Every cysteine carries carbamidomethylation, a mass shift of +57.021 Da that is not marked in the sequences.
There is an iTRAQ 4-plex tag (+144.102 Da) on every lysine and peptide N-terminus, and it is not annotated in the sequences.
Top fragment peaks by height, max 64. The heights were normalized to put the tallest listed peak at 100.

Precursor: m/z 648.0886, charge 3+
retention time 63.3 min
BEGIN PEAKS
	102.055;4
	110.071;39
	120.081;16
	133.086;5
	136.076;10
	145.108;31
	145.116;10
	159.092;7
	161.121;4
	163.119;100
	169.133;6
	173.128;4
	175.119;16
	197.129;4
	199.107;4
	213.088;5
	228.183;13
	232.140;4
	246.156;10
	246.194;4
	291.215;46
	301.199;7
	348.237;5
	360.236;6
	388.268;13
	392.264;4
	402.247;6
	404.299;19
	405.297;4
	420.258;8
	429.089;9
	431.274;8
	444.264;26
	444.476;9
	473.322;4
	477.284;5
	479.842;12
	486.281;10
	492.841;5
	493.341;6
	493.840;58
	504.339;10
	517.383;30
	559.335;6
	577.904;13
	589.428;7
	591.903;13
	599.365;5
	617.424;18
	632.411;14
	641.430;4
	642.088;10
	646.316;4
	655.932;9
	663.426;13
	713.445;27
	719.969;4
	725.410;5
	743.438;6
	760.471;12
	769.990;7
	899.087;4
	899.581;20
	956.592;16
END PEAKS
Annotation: 291.215: y1 +K | 404.299: y2 +I | 517.383: y3 +L | 632.411: y4 +D | 760.471: y5 +Q | 956.592: y7 +PV | 663.426: y9++ +PK | 719.969: y10++ +L | 232.140: b1 +S | 504.339: b2 +K | 617.424: b3 +L | 493.840: b5++ +PK | 591.903: b7++ +PV | 655.932: b8++ +Q | 713.445: b9++ +D | 769.990: b10++ +L | 743.438: y5-NH3 | 589.428: a3 | 642.088: precursor-H2O+++
Shortlist:
* SKLPKPVQDLIK [99%]
Modifications: only the fixed ones
Molecular formula: C79[13C]12H160N20[15N]4O21
Precursor error: -1.8 ppm
Share of listed intensity explained: 39%
Protein match: Poly [ADP-ribose] polymerase 1 (PARP1, P09874)
Position in protein: 663-674
Species: Homo sapiens

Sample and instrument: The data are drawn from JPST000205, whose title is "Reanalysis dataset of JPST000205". Derived from Homo sapiens. Experimental condition: strain: HCT116; material: cells; health: colorectal cancer; itraq mix: metastatic clone (116, 117) vs non-metastatic parent clone (114, 115). The sample was digested using trypsin. MS instrument: LTQ Orbitrap Velos.